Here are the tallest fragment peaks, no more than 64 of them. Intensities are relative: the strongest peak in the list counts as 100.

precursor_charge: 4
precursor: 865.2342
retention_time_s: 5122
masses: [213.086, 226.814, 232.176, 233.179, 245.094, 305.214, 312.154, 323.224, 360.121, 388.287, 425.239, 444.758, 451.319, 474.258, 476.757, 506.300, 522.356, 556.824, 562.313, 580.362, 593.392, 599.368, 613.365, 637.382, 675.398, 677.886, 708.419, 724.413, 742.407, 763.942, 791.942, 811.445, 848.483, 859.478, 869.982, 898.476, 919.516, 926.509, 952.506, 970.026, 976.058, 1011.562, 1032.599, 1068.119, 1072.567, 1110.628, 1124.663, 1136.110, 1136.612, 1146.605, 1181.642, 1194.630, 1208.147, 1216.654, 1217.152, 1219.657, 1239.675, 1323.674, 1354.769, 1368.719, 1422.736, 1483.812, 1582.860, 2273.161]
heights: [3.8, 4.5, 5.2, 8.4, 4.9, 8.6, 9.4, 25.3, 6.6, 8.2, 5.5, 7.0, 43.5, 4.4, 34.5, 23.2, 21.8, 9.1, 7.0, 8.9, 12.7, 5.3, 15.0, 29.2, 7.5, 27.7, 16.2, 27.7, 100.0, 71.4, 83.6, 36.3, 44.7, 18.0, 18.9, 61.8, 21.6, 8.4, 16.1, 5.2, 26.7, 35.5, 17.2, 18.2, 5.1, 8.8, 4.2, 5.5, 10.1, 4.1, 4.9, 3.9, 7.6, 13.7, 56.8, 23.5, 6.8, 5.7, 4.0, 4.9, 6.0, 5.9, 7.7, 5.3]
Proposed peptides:
- [TMTpro]-GAELANSFK[TMTpro]PDVIIALGGGSPM[Oxidation]DAAK[TMTpro] (very high)
Modified residues: a TMTpro tag on the N-terminus, a TMTpro tag on K9, oxidation on M22 and a TMTpro tag on K26
Formula: C135[13C]21H256N32[15N]6O46S
Theoretical neutral mass: 3456.9108 Da
Precursor mass error: -0.9 ppm
Bonds covered: 14 of 25
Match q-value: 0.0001
Matched peaks: 451.32 -> y1 +K[TMTpro], 522.36 -> y2 +A, 593.39 -> y3 +A, 708.42 -> y4 +D, 952.51 -> y6 +PM[Oxidation], 476.76 -> y6++, 1323.67 -> y11, 562.31 -> b3 +[TMTpro]-GAE, 675.40 -> b4 +L, 763.94 -> b9++, 869.98 -> b11++ +PD, 919.52 -> b12++ +V, 976.06 -> b13++ +I, 1032.60 -> b14++ +I, 1068.12 -> b15++ +A, 1124.66 -> b16++ +L, 444.76 -> y6-CH4SO++, 1146.61 -> y10-CH4SO, 312.15 -> int(PDV), 360.12 -> int(PM[Oxidation]D), 425.24 -> int(PDVI), 305.21 -> cleaved tag

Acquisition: Peptides were produced with trypsin as the protease. These spectra were measured on Orbitrap Fusion Lumos.